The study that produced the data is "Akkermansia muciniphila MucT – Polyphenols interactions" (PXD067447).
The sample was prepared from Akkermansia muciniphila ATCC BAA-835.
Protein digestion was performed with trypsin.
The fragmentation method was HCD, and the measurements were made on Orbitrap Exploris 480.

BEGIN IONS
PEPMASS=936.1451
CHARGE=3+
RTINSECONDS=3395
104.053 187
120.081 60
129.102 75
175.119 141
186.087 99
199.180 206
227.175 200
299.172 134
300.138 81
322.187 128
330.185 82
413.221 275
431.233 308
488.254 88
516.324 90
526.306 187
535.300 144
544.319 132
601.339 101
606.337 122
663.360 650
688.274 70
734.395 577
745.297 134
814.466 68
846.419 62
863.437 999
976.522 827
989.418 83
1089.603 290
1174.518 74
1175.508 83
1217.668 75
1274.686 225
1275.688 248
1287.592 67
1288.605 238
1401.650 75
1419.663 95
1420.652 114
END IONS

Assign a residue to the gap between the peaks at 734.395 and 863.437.
The peaks are 129.042 apart, matching glutamate (E) with residue mass 129.043.

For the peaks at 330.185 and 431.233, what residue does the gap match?
The gap amounts to 101.048; the matching residue is threonine (T) at residue mass 101.048.

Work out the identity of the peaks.
175.119 is y1 +R; 322.187 is y2 +F; 535.300 is y4 +NV; 606.337 is y5 +A; 663.360 is y6 +G; 734.395 is y7 +A; 863.437 is y8 +E; 976.522 is y9 +I; 1089.603 is y10 +L; 1217.668 is y11 +Q; 1274.686 is y12 +G; 227.175 is b2 +II; 330.185 is b3 +C; 431.233 is b4 +T; 544.319 is b5 +I; 601.339 is b6 +G; 1288.605 is b13; 1419.663 is b14 +M; 846.419 is y8-NH3; 413.221 is b4-H2O; 526.306 is b5-H2O; 1401.650 is b14-H2O; 199.180 is a2; 516.324 is a5; 186.087 is GQ internal; 299.172 is LGQ internal; 104.053 is Imm-M; 120.081 is Imm-F; 1275.688 is y12 13C

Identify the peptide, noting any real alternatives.
IICTIGPATDTSDMLGQLIEAGANVFR (confidence 0.99)

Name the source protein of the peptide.
Pyruvate kinase (Amuc_0431, B2UNF7), residues 12 to 38.

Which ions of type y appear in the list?
y1, y2, y4, y5, y6, y7, y8, y9, y10, y11 and y12.